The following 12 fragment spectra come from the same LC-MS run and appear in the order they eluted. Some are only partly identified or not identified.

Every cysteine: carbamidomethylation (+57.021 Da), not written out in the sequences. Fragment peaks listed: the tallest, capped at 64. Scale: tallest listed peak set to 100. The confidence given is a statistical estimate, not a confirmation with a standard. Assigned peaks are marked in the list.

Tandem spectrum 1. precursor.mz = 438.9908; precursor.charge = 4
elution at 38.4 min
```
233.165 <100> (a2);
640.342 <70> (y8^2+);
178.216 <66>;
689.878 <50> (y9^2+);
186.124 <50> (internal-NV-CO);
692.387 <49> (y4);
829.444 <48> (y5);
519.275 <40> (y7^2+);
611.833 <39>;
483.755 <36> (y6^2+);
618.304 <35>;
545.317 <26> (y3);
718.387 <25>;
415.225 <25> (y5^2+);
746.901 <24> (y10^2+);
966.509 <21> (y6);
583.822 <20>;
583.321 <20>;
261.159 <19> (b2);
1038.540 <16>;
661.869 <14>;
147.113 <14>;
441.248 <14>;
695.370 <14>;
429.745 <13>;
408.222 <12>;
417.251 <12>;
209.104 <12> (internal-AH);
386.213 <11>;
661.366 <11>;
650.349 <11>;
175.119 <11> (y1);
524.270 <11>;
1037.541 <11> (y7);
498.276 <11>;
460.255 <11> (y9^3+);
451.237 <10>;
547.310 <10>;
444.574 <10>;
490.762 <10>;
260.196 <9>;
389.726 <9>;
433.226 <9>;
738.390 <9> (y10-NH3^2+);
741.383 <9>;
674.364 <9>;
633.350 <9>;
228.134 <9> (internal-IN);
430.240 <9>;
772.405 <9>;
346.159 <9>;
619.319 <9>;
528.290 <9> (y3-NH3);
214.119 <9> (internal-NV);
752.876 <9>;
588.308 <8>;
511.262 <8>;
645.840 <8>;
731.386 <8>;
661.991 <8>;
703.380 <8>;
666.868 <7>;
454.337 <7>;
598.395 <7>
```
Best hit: FINVK[GG]AHHFQK[GG]R
Match confidence: 0.90
Lower-ranked matches: none
Modifications: a diglycine remnant of ubiquitin on K5 and a diglycine remnant of ubiquitin on K11
Chemical formula: C79H121N27O19
Bond coverage: 9 of 11
Protein match: E3 ubiquitin-protein ligase RNF213 (RNF213, Q63HN8)
Position in protein: 3198-3209
Residues the ladder does not order: F1-I2, Q10-K11

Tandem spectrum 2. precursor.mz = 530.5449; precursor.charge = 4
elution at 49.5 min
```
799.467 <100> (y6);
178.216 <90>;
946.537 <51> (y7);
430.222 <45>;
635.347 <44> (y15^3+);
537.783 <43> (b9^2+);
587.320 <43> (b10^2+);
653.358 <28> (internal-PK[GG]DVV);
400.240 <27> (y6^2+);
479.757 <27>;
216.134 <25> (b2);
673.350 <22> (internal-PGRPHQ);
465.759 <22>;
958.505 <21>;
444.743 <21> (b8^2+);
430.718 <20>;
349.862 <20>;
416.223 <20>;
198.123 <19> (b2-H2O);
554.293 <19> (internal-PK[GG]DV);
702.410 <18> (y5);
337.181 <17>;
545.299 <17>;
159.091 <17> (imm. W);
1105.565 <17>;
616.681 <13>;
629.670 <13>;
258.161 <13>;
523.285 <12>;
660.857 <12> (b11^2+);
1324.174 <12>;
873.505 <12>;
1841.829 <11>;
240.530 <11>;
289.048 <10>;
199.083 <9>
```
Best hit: SKPGRPHQWVFPK[GG]DVVK
Match confidence: 0.80
Lower-ranked matches: SKPGRPHQWVFPKDVVK[GG], probability 0.10
Protein match: E3 ubiquitin-protein ligase RNF213 (RNF213, Q63HN8)
Position in protein: 4296-4312

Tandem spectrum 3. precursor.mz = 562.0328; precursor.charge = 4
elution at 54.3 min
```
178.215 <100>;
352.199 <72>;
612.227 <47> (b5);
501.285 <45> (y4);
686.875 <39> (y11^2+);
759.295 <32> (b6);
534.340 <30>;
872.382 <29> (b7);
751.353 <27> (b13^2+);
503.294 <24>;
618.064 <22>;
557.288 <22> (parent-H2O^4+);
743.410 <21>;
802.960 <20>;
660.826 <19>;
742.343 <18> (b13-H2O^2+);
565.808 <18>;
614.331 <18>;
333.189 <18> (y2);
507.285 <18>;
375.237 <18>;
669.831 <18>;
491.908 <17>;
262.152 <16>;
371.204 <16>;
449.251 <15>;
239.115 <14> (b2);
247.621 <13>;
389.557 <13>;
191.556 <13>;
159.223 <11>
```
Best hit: HTDEEFLKQASSQK[GG]PAWK via the M+1 peak
Match confidence: 0.50
Lower-ranked matches: HTDEEFLK[GG]QASSQKPAWK via the M+1 peak, probability 0.40
Protein match: Integrin-linked kinase-associated serine/threonine phosphatase 2C (ILKAP, Q9H0C8)
Position in protein: 197-214

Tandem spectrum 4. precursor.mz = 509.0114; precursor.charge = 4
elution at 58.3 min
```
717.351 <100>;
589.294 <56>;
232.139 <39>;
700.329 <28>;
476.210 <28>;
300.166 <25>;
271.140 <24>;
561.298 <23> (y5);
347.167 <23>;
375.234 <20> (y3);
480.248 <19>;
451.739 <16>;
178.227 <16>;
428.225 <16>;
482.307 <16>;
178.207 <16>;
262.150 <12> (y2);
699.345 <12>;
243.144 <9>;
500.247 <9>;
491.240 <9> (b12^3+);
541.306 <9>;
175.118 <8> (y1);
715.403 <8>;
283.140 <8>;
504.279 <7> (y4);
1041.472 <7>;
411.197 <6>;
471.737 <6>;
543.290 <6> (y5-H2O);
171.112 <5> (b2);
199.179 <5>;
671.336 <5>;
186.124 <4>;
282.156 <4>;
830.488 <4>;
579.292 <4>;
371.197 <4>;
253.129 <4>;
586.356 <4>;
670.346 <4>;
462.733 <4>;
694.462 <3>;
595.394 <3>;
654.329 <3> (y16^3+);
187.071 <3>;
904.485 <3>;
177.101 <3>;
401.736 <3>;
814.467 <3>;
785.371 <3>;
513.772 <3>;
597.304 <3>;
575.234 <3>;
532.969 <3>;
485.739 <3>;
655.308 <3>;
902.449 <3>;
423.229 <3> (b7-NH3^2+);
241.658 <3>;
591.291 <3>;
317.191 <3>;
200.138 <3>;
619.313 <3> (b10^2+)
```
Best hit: AVIK[GG]AQHPDYSFGELSR via the M+1 peak
Match confidence: 0.90
Lower-ranked matches: none
Modifications: a diglycine remnant of ubiquitin on K4
Chemical formula: C90H138N26O28
Bond coverage: 8 of 16
Protein match: Protein polybromo-1 (PBRM1, Q86U86)
Position in protein: 1395-1411
Residues the ladder does not order: I3-Y10, S11-F12

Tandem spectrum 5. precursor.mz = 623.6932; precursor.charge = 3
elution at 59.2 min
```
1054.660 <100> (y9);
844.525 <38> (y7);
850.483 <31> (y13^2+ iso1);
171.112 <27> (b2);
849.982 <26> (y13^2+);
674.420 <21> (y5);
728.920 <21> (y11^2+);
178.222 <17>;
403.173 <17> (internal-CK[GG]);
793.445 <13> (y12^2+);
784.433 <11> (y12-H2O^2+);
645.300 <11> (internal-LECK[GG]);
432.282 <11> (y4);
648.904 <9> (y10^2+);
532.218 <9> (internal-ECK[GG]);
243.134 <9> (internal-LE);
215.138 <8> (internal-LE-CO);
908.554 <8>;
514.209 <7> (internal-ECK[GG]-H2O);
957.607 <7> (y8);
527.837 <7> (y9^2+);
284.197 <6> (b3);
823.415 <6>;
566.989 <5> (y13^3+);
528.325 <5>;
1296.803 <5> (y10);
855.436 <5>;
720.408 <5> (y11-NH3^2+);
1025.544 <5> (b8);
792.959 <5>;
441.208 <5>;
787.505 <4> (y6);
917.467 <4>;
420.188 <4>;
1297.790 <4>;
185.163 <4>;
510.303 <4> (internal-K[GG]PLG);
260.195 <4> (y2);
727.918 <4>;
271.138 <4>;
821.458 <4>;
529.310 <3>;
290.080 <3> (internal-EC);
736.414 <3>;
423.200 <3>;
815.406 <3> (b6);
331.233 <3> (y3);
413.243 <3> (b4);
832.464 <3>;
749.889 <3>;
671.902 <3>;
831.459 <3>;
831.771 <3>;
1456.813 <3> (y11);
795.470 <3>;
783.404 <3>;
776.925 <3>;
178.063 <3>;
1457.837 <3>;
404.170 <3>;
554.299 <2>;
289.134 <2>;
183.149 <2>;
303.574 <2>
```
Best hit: AVLECK[GG]PLGIK[GG]TALK
Match confidence: 0.90
Lower-ranked matches: none
Modifications: a diglycine remnant of ubiquitin on K6 and a diglycine remnant of ubiquitin on K11
Chemical formula: C82H145N23O24S
Bond coverage: 12 of 14
Protein match: E3 ubiquitin-protein ligase RNF213 (RNF213, Q63HN8)
Position in protein: 4344-4358
Residues the ladder does not order: A1-V2, L14-K15

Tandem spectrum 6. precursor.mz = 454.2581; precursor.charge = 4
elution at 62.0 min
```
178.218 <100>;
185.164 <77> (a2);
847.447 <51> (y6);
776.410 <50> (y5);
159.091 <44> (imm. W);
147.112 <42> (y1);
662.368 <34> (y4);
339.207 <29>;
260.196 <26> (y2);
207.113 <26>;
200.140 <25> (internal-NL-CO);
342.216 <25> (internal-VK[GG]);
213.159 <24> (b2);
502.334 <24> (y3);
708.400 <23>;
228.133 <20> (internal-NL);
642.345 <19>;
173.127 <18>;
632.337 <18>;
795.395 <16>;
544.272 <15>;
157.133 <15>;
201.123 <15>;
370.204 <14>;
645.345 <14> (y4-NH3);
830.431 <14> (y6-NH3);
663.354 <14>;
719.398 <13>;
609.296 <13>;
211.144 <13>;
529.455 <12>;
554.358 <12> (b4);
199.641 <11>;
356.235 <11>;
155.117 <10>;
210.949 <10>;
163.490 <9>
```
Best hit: LVK[GG]VWNLANCK[GG]LK
Match confidence: 0.90
Lower-ranked matches: none
Modifications: a diglycine remnant of ubiquitin on K3 and a diglycine remnant of ubiquitin on K11
Chemical formula: C81H136N24O21S
Bond coverage: 8 of 12
Protein match: Small ribosomal subunit protein RACK1 (RACK1, P63244)
Position in protein: 173-185
Residues the ladder does not order: L1-V2, K3-V4, W5-L7

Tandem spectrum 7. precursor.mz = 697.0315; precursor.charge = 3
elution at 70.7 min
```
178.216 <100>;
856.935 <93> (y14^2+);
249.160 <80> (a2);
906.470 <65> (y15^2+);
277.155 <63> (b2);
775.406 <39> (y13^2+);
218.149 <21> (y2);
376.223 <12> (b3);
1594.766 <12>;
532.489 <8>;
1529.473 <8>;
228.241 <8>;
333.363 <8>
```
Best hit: YLVYGDEYK[GG]ALRDAVAK via the M+1 peak
Match confidence: 0.90
Lower-ranked matches: none
Modifications: a diglycine remnant of ubiquitin on K9
Chemical formula: C95H146N24O29
Bond coverage: 4 of 16
Protein match: E3 ubiquitin-protein ligase RNF213 (RNF213, Q63HN8)
Position in protein: 4327-4343
Residues the ladder does not order: Y1-L2, G5-V15, A16-K17

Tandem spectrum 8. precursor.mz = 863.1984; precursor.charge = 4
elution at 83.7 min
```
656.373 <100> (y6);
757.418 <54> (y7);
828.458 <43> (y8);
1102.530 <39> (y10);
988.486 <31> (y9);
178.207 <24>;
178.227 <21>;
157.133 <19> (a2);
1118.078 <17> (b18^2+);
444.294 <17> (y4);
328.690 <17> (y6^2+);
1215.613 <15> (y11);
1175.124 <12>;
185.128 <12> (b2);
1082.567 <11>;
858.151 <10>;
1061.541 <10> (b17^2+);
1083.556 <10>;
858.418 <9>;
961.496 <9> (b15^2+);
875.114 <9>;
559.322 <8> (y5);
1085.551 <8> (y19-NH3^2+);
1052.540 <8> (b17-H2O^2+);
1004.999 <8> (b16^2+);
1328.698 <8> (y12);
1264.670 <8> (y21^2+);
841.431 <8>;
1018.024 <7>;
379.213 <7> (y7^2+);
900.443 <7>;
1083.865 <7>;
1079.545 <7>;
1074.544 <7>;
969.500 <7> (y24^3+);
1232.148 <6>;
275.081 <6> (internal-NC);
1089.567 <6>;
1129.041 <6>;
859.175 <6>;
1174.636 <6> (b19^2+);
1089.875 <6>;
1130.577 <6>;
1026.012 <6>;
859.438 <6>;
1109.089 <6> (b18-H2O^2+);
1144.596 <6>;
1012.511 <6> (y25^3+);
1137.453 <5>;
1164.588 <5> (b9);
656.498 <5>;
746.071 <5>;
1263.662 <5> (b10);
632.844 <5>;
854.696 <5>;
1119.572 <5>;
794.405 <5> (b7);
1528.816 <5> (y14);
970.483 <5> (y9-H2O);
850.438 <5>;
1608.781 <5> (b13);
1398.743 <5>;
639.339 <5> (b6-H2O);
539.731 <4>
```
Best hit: ALTEELHQK[GG]VSEEAK[GG]SILLNCATPDAVVR
Match confidence: 0.60
Lower-ranked matches: anything else, probability 0.40

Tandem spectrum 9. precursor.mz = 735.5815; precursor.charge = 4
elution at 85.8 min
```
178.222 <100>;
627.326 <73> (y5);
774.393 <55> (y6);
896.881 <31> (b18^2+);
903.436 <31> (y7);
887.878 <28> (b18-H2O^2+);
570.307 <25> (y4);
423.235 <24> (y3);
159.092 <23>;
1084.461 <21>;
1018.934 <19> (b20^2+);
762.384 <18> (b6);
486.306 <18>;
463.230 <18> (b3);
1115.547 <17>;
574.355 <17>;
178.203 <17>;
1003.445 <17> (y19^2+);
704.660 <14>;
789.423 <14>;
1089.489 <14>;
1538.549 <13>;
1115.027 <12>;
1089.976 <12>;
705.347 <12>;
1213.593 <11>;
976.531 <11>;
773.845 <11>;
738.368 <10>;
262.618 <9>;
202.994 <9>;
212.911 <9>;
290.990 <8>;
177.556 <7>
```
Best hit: YGK[GG]EGLN[Deamidated]GGGGGGSHFDSPFEFGFTFR
Match confidence: 0.90
Lower-ranked matches: none
Modifications: a diglycine remnant of ubiquitin on K3 and deamidation on N7
Chemical formula: C133H179N35O42
Bond coverage: 9 of 26
Protein match: DnaJ homolog subfamily B member 6 (DNAJB6, O75190)
Position in protein: 68-94
Residues the ladder does not order: Y1-K3, E4-L6, N7-G8, G9-S18, P19-F20, T25-R27

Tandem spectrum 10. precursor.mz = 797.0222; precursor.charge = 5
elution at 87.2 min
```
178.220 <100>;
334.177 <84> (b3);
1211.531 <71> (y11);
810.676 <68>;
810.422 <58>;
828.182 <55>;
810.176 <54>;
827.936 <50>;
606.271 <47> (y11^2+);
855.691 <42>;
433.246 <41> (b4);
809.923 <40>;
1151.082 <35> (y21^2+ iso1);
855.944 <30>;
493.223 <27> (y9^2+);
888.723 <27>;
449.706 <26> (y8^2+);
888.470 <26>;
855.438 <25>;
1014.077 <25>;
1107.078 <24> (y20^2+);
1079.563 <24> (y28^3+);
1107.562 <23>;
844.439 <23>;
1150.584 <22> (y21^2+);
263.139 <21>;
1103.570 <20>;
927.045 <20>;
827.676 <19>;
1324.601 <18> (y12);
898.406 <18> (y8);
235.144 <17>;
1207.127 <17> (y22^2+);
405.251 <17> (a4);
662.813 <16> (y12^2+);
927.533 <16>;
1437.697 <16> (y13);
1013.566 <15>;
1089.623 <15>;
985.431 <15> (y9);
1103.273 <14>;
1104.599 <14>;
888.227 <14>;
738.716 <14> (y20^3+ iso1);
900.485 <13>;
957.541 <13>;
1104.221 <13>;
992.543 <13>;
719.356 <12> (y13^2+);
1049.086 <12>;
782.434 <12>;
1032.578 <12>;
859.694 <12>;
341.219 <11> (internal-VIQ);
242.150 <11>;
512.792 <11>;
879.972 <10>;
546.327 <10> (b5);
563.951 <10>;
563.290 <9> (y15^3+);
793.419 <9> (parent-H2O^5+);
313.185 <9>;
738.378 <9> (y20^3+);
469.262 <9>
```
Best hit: GIYVIQAPK[GG]GGQK[GG]ISPDTVLHLILPESPGSHEESR
Match confidence: 0.35
Lower-ranked matches: anything else, probability 0.65

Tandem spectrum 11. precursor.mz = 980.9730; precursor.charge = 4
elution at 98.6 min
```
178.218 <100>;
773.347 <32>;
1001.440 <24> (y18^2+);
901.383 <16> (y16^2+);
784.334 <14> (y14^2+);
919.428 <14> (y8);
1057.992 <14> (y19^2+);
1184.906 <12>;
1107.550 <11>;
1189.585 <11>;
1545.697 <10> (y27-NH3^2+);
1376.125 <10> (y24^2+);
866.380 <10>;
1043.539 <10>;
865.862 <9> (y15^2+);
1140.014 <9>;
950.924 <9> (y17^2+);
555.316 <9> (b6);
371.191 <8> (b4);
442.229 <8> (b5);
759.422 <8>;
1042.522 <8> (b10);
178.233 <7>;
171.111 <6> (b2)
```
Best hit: GLAEALQMEVKPYNVYITVAYPPDTDTPGFAEENR + a sodium ion in place of a proton (+21.982 Da) (site open)
Match confidence: 0.40
Lower-ranked matches: anything else, probability 0.60

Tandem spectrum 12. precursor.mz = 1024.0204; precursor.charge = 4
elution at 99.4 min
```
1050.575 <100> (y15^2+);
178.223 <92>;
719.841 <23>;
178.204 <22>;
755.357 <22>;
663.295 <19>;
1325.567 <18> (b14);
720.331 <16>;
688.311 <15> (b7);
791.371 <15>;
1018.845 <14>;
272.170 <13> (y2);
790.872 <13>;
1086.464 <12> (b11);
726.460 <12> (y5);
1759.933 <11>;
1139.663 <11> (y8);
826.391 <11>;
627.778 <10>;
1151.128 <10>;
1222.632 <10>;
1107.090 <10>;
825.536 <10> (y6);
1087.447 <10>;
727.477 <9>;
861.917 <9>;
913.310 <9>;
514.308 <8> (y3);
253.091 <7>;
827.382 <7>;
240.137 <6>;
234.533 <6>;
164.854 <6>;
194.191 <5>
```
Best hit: CGTLGAQPDGEPAALAAAAAAEPPFYK[GG]DVWQVIVK[GG]PR
Match confidence: 0.40
Lower-ranked matches: anything else, probability 0.60

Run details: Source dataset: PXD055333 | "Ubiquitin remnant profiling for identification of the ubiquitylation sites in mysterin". Sample source (organism): Homo sapiens. The study maps ubiquitylation sites in the ubiquitin ligase mysterin by ubiquitin remnant (K-ε-GG) profiling. HEK293T cells transiently expressed FLAG-tagged wild-type mysterin or its RING finger, RZ finger, ATPase, or combined mutants, or an empty mock control, each in duplicate. Conditions of this sample: strain: HEK293T; material: cells; genotype: mysterin RZ finger mutant (H4509A) overexpression; extract: K-ε-GG ubiquitin remnant peptide enrichment. The protease here was trypsin. Spectra were recorded on Orbitrap Fusion Lumos using HCD fragmentation.